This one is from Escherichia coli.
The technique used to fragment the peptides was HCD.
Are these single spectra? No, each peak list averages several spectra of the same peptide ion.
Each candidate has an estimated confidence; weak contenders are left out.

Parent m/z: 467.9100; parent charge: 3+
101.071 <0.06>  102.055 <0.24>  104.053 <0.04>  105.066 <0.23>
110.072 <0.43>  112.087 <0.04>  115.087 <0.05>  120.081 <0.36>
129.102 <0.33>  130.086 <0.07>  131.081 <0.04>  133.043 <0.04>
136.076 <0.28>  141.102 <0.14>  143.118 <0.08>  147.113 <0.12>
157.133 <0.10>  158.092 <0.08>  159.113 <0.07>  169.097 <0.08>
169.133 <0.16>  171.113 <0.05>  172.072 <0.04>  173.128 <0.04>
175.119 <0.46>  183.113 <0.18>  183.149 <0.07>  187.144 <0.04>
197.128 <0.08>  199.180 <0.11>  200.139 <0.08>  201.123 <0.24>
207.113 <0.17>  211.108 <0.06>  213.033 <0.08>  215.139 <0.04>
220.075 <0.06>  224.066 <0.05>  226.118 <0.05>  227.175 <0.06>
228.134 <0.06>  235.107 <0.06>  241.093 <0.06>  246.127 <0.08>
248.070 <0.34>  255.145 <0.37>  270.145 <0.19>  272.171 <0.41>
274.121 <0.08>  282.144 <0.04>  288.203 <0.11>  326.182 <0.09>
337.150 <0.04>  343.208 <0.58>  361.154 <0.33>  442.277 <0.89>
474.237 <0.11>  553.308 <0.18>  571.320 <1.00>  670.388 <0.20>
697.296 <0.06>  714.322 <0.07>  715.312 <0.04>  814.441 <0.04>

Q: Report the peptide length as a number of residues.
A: Length: 13 residues.

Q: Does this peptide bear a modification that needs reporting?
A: The answer is yes: carbamidomethylation on C2.

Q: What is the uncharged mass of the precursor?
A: The expression (m/z − 1.00728) × 3 evaluates to 1400.708 Da.

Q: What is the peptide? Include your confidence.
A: SC[+57.0215]LLNGSVEVAPR
ID confidence: very strong

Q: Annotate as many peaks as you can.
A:
- Imm-E, 102.055
- Imm-R-NH3, 112.087
- Imm-C(cam), 133.043
- int AP-CO, 141.102
- int VA-CO, 143.118
- y1-NH3, 158.092
- int AP, 169.097
- int VA, 171.113
- int NG, 172.072
- y1, 175.119
- int LL-CO, 199.180
- int LN-CO, 200.139
- a2, 220.075
- int LL, 227.175
- int LN, 228.134
- int C[+57.0215]L-CO, 246.127
- b2, 248.070
- y2-NH3, 255.145
- y2, 272.171
- int C[+57.0215]L, 274.121
- y3-NH3, 326.182
- y3, 343.208
- b3, 361.154
- y4, 442.277
- b4, 474.237
- y5-H2O, 553.308
- y5, 571.320
- y6, 670.388
- b7-H2O, 714.322
- b7-NH3, 715.312
- y8, 814.441

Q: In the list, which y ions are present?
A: y1, y2, y3, y4, y5, y6 and y8.

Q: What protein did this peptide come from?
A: ATP phosphoribosyltransferase (hisG, P60757), residues 148 to 160.

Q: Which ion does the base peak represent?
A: The signal at m/z 571.320 is annotated y5: the last 5 residues (EVAPR), charge 1+.